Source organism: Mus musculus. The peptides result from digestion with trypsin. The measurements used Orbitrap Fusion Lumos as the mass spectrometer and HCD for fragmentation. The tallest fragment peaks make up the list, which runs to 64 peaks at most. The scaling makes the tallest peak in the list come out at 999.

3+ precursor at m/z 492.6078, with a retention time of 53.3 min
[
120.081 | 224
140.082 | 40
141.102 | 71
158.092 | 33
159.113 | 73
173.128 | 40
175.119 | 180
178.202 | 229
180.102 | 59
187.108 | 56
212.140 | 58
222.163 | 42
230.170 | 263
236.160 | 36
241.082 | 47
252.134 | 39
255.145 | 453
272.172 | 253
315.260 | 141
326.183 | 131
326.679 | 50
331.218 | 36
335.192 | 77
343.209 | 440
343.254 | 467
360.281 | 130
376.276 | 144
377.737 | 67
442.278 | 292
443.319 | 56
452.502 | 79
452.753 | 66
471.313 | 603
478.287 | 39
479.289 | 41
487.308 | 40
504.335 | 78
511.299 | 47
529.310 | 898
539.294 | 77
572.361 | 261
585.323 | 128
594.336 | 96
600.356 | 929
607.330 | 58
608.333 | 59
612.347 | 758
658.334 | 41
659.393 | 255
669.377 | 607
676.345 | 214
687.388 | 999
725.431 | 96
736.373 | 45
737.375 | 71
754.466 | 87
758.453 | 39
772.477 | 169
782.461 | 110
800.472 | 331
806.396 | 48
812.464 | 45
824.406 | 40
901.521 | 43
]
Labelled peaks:
175.119 → y_1
272.172 → y_2
343.209 → y_3
442.278 → y_4
529.310 → y_5
676.345 → y_6
343.254 → b_1
471.313 → b_2
600.356 → b_3
687.388 → b_4
800.472 → b_5
158.092 → y_1-NH3
255.145 → y_2-NH3
326.183 → y_3-NH3
511.299 → y_5-H2O
612.347 → y_6-CH4SO
658.334 → y_6-H2O
725.431 → y_7-CH4SO
812.464 → y_8-CH4SO
669.377 → b_4-H2O
782.461 → b_5-H2O
315.260 → a_1
443.319 → a_2
572.361 → a_3
659.393 → a_4
772.477 → a_5
159.113 → internal SV-CO
187.108 → internal SV
230.170 → cleaved tag
Matches:
1. [TMT6plex]-LQESLM[Oxidation]SVAPR (0.99)
PTMs: a TMT 6/10/11-plex tag on the N-terminus and oxidation on M6
Monoisotopic mass: 1474.8017 Da
Share of listed intensity explained: 78%
Bond coverage: 10 of 10
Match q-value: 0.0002
Protein match: 4-aminobutyrate aminotransferase, mitochondrial (Abat, P61922)
Location: 143-153
Taxon: Mus musculus
Measured neutral mass: 1474.802 Da